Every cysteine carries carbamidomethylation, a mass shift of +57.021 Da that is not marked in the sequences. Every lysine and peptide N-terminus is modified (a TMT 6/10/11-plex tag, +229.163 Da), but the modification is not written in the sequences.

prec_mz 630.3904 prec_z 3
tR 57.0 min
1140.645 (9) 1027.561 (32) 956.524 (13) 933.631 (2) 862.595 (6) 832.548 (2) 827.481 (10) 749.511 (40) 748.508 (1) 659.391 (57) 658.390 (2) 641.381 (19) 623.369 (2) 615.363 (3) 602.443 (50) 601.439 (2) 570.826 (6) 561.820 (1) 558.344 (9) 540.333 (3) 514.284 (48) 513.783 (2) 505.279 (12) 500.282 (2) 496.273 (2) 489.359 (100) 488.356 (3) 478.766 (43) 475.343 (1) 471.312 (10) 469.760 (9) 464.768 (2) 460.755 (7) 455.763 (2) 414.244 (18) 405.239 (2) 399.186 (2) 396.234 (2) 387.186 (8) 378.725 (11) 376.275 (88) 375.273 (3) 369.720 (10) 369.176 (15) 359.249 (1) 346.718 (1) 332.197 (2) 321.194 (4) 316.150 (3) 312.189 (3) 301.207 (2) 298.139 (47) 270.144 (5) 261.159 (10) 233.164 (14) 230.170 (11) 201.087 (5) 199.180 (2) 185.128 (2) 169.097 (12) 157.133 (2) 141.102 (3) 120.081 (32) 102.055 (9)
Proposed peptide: AGLSTPAEALFLIK
Match probability: 99%
PTMs: only the fixed ones; Molecular formula: C83[13C]8H151N17[15N]2O23; Monoisotopic mass: 1888.1439 Da; Error: +2.9 ppm; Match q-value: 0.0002; Order not shown by the fragments: G2-L3, P6-A7
Peak labels:
* 489.359 = y2
* 376.275 = y1
* 659.391 = b5
* 602.443 = y3
* 298.139 = int(PAE)
* 749.511 = y4
* 1027.561 = b9
* 120.081 = imm. F
* 641.381 = b5-H2O
* 369.176 = int(PAEA)
* 233.164 = int(LF-CO)
* 956.524 = b8
* 169.097 = int(PA)
* 230.170 = intact tag
* 827.481 = b7
* 261.159 = int(LF)
* 471.312 = b3
* 1140.645 = b10
* 558.344 = b4
* 102.055 = imm. E
* 862.595 = y5
* 270.144 = int(TPA)
* 201.087 = int(AE)
* 141.102 = int(PA-CO)
* 540.333 = b4-H2O
* 157.133 = int(AL-CO)
* 399.186 = int(TPAE)
* 332.197 = int(ALF)
* 933.631 = y6
* 301.207 = b1
* 185.128 = int(AL)
* 359.249 = y1-NH3

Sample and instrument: Organism: Oceanidesulfovibrio marinus. The digestion used trypsin. The measurements used Q Exactive Plus as the mass spectrometer and HCD for fragmentation.